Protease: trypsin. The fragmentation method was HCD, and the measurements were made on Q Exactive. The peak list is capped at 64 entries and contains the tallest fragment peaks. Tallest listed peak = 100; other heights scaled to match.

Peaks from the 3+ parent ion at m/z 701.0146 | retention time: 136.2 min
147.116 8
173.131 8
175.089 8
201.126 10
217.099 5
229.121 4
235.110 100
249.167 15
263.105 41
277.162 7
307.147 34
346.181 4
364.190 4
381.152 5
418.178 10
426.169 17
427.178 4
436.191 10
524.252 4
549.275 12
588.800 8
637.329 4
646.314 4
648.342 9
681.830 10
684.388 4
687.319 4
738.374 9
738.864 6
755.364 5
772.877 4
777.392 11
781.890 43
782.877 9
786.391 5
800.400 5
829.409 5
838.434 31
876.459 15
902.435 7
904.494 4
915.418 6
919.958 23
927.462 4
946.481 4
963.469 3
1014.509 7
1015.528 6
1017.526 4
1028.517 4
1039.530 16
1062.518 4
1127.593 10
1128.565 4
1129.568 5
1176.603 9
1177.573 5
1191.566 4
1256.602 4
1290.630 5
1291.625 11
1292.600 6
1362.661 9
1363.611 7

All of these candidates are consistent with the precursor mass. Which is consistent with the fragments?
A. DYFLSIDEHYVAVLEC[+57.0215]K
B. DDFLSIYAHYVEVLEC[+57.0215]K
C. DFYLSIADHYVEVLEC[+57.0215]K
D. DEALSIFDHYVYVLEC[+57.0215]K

C, that is, DFYLSIADHYVEVLEC[+57.0215]K.

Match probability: 99%
Interpreted peaks:
147.116,y_1
173.131,int LS-CO
201.126,int LS
229.121,int VE
235.110,a_2
263.105,b_2
307.147,y_2
346.181,int YLS-H2O
364.190,int YLS
418.178,y_3-H2O
426.169,b_3
436.191,y_3
549.275,y_4
588.800,y_9++
646.314,y_10++
648.342,y_5
681.830,y_11++
738.374,y_12++
772.877,y_13-H2O++
777.392,y_6
781.890,y_13++
838.434,y_14++
876.459,y_7
919.958,y_15++
1039.530,y_8
1062.518,b_9
1176.603,y_9
1291.625,y_10
1362.661,y_11